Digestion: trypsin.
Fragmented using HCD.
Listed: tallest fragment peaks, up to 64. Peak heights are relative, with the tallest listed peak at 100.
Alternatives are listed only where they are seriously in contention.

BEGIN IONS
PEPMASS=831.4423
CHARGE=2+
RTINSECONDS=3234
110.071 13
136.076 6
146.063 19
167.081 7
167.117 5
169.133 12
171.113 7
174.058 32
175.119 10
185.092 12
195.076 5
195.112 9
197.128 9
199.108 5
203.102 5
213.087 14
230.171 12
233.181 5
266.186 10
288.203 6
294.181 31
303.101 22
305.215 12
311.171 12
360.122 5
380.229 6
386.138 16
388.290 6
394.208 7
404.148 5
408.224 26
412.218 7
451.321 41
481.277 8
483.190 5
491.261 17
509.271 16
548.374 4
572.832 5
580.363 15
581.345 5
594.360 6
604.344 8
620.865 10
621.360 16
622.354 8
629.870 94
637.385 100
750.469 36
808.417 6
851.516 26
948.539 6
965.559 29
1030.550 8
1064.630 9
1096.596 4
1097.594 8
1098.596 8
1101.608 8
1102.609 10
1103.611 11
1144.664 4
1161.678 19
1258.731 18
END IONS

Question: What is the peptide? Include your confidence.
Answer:
- [+42.0106]-METPPVNTIGEK[+304.2071] (confidence 0.99)

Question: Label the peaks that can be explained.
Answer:
a1: 146.063
internal PP-CO: 167.117
internal PV-CO: 169.133
internal IG: 171.113
b1: 174.058
internal PP: 195.112
internal PV: 197.128
internal TP: 199.108
internal PPV: 294.181
b2: 303.101
whole tag: 305.215
internal PVN: 311.171
b3-H2O: 386.138
b3: 404.148
internal PPVN: 408.224
internal PVNT: 412.218
y1: 451.321
b4-H2O: 483.190
internal PPVNT: 509.271
y8-NH3^2: 572.832
y2: 580.363
y8^2: 581.345
y9-H2O^2: 620.865
y9-NH3^2: 621.360
internal PPVNTI: 622.354
y9^2: 629.870
y3: 637.385
y4: 750.469
y5: 851.516
y6-NH3: 948.539
y6: 965.559
y7: 1064.630
y8-NH3: 1144.664
y8: 1161.678
y9: 1258.731

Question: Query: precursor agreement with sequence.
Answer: The deviation from the calculated m/z of 831.4406 is +2.0 ppm.

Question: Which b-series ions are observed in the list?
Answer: b1, b2 and b3.

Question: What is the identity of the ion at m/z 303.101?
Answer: m/z 303.101 is identified as b2, representing the first 2 residues (ME), charge 1+.

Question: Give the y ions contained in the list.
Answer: y1, y2, y3, y4, y5, y6, y7, y8 and y9.